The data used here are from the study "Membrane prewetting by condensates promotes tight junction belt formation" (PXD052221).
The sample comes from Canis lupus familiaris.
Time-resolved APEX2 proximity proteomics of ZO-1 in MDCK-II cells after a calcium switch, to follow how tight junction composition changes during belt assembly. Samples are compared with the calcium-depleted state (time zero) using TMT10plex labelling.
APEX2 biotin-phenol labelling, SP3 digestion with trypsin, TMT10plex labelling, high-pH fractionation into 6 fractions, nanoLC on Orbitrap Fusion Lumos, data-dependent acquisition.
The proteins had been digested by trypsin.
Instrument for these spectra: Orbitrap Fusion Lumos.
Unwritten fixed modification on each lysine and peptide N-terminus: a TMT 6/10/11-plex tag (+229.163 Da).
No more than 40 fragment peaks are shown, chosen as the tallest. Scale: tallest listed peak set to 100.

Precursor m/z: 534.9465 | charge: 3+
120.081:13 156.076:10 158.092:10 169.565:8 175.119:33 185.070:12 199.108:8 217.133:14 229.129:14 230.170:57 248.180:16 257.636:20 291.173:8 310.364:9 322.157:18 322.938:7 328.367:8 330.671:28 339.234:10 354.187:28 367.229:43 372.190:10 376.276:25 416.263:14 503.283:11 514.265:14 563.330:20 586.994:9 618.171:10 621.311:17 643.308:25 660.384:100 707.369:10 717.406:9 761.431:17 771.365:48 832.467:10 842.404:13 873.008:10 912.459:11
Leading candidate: HM(ox)EQATPFAVAR (very high)
Modifications: oxidation on M2; Bonds covered: 9 of 11; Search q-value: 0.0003; Measured neutral mass: 1601.818 Da
Annotated peaks: 175.119 is y1; 416.263 is y4; 563.330 is y5; 660.384 is y6; 761.431 is y7; 832.467 is y8; 367.229 is b1; 514.265 is b2; 257.636 is b2++; 643.308 is b3; 322.157 is b3++; 771.365 is b4; 842.404 is b5; 158.092 is y1-NH3; 229.129 is y2-NH3; 707.369 is b4-CH4SO; 339.234 is a1; 199.108 is int(TP); 120.081 is immonium F; 230.170 is cleaved tag